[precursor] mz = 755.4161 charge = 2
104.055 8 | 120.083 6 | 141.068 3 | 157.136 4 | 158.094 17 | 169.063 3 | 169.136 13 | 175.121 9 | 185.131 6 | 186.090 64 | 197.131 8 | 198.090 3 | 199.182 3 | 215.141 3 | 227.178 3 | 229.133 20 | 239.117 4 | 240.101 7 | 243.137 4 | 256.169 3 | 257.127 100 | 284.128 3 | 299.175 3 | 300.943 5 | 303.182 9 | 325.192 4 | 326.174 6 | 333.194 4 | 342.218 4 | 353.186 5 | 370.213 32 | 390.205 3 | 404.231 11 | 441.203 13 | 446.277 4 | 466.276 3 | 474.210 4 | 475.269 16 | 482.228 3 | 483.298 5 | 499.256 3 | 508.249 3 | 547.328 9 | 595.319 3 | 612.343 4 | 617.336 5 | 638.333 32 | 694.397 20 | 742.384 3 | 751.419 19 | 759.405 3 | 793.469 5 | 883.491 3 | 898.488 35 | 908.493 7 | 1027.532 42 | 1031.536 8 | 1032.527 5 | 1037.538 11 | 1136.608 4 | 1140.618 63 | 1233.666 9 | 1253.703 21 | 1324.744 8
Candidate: NAAILEFLYATGAR
Match confidence: 99%
Mods: none; Chemical formula: C69H108N18O20; Calculated monoisotopic mass: 1508.7987 Da; Mass error: +12.5 ppm; Explained intensity: 76%; Bond coverage: 11 of 13; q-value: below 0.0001
Peaks accounted for: 175.121 is y1 +R, 303.182 is y3 +GA, 404.231 is y4 +T, 475.269 is y5 +A, 638.333 is y6 +Y, 751.419 is y7 +L, 898.488 is y8 +F, 1027.532 is y9 +E, 1140.618 is y10 +L, 1253.703 is y11 +I, 1324.744 is y12 +A, 186.090 is b2 +NA, 257.127 is b3 +A, 370.213 is b4 +I, 483.298 is b5 +L, 612.343 is b6 +E, 169.063 is b2-NH3, 239.117 is b3-H2O, 240.101 is b3-NH3, 353.186 is b4-NH3, 466.276 is b5-NH3, 595.319 is b6-NH3, 742.384 is b7-NH3, 158.094 is a2, 229.133 is a3, 342.218 is a4, 157.136 is internal-AI-CO, 185.131 is internal-AI, 199.182 is internal-IL-CO, 215.141 is internal-LE-CO, 227.178 is internal-IL, 243.137 is internal-LE, 256.169 is internal-AAI, 390.205 is internal-LEF, 120.083 is immonium F

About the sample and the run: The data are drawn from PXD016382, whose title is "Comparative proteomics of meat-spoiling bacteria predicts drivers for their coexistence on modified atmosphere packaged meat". Conditions of this sample: material: bacterial cells; medium: meat simulation medium; time: exponential growth phase. Protease for the digest: trypsin. How were the spectra acquired? On Q Exactive HF-X, using HCD.